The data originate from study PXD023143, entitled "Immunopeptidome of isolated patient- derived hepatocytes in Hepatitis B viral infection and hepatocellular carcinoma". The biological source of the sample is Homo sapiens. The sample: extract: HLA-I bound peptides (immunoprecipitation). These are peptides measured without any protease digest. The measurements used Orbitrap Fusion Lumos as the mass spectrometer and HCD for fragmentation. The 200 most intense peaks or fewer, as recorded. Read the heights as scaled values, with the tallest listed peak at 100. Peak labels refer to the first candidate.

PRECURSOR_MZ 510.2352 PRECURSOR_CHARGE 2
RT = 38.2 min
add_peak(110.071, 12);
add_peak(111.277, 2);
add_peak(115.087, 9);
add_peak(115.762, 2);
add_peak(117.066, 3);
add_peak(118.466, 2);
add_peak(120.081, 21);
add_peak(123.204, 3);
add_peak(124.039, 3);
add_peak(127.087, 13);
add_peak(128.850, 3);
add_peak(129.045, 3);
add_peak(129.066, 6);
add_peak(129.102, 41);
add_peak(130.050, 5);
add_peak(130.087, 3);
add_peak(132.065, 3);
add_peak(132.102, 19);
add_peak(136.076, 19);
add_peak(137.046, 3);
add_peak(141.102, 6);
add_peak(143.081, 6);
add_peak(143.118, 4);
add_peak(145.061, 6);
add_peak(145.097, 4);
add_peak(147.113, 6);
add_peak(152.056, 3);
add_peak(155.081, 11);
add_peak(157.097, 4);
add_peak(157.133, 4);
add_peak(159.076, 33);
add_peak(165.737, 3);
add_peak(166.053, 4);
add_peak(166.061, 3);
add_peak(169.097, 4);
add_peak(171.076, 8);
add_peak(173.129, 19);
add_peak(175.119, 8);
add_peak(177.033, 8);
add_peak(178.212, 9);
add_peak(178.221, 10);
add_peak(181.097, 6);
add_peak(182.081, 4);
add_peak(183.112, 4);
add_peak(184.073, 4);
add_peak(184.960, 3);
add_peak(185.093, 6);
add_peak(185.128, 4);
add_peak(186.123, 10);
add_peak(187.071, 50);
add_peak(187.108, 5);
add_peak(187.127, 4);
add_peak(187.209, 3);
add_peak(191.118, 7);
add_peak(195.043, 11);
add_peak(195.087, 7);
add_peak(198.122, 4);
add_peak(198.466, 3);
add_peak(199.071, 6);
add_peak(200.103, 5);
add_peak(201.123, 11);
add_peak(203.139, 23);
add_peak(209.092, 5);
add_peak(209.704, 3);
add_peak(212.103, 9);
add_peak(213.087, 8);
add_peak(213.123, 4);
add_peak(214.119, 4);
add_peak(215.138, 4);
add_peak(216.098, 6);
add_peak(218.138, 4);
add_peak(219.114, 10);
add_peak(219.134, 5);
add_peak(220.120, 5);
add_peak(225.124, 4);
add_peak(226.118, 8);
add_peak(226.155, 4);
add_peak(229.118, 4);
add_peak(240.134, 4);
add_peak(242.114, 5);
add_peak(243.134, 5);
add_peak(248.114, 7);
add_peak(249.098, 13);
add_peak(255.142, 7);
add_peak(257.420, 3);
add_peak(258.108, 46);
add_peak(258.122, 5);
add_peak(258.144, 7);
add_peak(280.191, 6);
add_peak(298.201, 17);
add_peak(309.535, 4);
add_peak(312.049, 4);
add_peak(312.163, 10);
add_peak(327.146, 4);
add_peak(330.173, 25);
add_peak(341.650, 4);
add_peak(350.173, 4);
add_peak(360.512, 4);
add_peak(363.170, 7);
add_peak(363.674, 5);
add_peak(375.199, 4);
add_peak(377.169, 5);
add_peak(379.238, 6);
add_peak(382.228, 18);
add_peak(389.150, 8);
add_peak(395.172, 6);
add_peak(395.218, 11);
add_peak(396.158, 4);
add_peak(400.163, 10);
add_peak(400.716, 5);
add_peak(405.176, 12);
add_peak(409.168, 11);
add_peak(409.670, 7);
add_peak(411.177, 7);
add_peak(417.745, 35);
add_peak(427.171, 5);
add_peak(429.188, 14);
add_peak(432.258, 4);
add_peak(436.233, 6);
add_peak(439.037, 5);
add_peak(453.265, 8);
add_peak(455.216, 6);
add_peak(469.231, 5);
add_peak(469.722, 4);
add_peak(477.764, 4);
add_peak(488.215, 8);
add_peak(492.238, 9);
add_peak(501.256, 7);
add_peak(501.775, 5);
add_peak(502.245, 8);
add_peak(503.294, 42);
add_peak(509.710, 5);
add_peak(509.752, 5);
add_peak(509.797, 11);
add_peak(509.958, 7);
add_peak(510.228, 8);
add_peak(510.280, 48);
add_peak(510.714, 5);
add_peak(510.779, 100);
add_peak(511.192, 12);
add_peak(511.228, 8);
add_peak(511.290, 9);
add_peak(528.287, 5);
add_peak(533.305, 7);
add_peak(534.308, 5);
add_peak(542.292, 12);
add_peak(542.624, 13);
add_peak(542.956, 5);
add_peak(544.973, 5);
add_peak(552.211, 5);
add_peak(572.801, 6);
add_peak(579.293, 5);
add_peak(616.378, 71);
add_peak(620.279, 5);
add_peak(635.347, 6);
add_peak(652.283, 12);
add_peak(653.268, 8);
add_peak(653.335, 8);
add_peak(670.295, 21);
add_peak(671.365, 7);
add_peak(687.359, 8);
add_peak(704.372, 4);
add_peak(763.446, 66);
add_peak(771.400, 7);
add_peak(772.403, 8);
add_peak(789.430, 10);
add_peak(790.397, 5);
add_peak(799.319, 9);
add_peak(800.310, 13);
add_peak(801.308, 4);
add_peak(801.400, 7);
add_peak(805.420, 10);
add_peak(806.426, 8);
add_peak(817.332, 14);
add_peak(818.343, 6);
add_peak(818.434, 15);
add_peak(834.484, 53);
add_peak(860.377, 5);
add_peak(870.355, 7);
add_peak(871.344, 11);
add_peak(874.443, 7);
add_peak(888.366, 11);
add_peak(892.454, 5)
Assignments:
mz,ion
110.071,H immonium
132.102,y1
136.076,Y immonium
185.128,y2-H2O
203.139,y2
248.114,b2-H2O
249.098,b2-NH3
350.173,y3
400.163,b7-H2O^2
409.168,b7^2
409.670,b7^2 M+1
411.177,b3-H2O
429.188,b3
652.283,b6-H2O
653.268,b6-NH3
670.295,b6
799.319,b7-H2O
800.310,b7-NH3
801.308,b7-NH3 M+1
817.332,b7
860.377,a8
870.355,b8-H2O
871.344,b8-NH3
888.366,b8
ID: QHYPSGM(+15.99)AL - 0.99
Modifications: oxidation on M7
Molecular formula: C44H66N12O14S
Calculated mass: 1018.4542 Da
Mass error: +1.6 ppm
Bonds covered: 4 of 8
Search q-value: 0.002
Order not shown by the fragments: Q1-Y3, P4-G6